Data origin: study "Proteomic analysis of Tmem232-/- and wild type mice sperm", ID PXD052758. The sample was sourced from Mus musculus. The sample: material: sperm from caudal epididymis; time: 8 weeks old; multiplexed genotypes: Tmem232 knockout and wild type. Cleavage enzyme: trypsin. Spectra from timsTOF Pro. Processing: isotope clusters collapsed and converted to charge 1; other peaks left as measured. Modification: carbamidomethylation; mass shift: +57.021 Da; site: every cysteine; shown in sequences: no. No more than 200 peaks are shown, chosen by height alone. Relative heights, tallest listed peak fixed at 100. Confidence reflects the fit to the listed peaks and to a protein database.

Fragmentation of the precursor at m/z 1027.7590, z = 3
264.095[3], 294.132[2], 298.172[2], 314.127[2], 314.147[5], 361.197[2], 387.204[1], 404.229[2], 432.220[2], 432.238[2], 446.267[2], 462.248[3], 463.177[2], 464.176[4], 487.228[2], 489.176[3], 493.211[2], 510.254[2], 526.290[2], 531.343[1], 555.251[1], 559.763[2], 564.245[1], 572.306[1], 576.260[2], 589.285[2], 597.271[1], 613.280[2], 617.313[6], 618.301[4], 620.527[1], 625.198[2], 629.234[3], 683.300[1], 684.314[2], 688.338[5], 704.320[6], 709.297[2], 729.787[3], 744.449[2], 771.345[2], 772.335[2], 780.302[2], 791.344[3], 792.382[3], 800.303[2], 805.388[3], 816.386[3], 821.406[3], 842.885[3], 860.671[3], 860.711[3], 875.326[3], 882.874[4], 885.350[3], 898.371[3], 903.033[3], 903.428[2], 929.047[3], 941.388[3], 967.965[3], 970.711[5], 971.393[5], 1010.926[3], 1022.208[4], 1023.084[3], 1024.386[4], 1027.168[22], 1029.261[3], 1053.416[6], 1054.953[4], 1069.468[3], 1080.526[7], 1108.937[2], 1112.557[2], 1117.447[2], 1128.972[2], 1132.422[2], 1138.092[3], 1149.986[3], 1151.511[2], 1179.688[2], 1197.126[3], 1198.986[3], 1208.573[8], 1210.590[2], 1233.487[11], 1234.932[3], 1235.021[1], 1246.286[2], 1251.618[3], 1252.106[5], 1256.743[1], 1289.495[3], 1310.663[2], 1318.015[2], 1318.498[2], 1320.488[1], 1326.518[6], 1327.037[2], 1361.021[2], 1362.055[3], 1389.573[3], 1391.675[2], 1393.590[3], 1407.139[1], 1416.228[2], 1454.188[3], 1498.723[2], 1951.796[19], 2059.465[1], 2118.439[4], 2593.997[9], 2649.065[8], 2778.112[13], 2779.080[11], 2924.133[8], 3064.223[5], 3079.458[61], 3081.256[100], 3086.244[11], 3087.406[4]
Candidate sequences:
#1 GVFGAGQACQAMGDLYHDACFTCAACSR [90%]
Modified residues: only the fixed ones
Calculated mass: 3080.2456 Da
Share of listed intensity explained: 27%
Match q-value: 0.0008
Fragment ions:
3081.256  prec
2778.112  y25
617.313  b7
1053.416  y18++
688.338  b8
1389.573  y25++
1128.972  b21++
493.211  y4
1361.021  y24++
1318.498  y11
1132.422  y9
1108.937  y19-NH3++
1117.447  y19++
432.220  b5
404.229  a5
564.245  y5